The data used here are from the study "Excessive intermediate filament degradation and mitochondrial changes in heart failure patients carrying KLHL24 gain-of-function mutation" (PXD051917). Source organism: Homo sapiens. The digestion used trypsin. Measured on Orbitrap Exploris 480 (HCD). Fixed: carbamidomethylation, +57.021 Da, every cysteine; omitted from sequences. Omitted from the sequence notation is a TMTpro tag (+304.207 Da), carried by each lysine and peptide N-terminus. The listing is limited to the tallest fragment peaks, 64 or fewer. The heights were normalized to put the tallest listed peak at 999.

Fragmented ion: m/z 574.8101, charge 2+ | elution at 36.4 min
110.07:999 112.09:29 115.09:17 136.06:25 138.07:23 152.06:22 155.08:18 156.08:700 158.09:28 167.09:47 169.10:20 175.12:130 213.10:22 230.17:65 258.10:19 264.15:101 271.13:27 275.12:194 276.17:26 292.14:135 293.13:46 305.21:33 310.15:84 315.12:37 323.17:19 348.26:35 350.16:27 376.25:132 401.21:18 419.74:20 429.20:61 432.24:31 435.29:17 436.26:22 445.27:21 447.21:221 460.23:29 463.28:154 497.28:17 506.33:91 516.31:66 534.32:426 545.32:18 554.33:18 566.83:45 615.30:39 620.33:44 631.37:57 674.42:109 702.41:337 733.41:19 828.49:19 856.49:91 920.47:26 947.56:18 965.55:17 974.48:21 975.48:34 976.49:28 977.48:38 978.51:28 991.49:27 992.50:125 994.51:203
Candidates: {"ASAPAPGHH": "high, 99%"}
Modified residues: only the fixed ones | Molecular formula: C44[13C]7H78N14[15N]2O14 | Monoisotopic mass: 1147.6059 Da | Precursor mass error: -0.2 ppm | Bonds covered: 8 of 8 | Protein: ATP synthase F(0) complex subunit j, mitochondrial (ATP5MJ, P56378) | Protein positions: 50-58 | Neutral mass: 1147.606 Da | Stretches of unproven order: none
Peak annotations:
m/z 110.07: H immonium
m/z 138.07: y1-H2O
m/z 155.08: int. PG
m/z 156.08: y1
m/z 169.10: int. AP
m/z 275.12: y2-H2O
m/z 292.14: int. PGH
m/z 293.13: y2
m/z 305.21: whole tag
m/z 323.17: int. PAPG
m/z 348.26: a1
m/z 350.16: y3
m/z 376.25: b1
m/z 429.20: y4-H2O
m/z 435.29: a2
m/z 445.27: b2-H2O
m/z 447.21: y4
m/z 460.23: int. PAPGH
m/z 463.28: b2
m/z 506.33: a3
m/z 516.31: b3-H2O
m/z 534.32: b3
m/z 615.30: y6
m/z 631.37: b4
m/z 674.42: a5
m/z 702.41: b5
m/z 828.49: a7
m/z 856.49: b7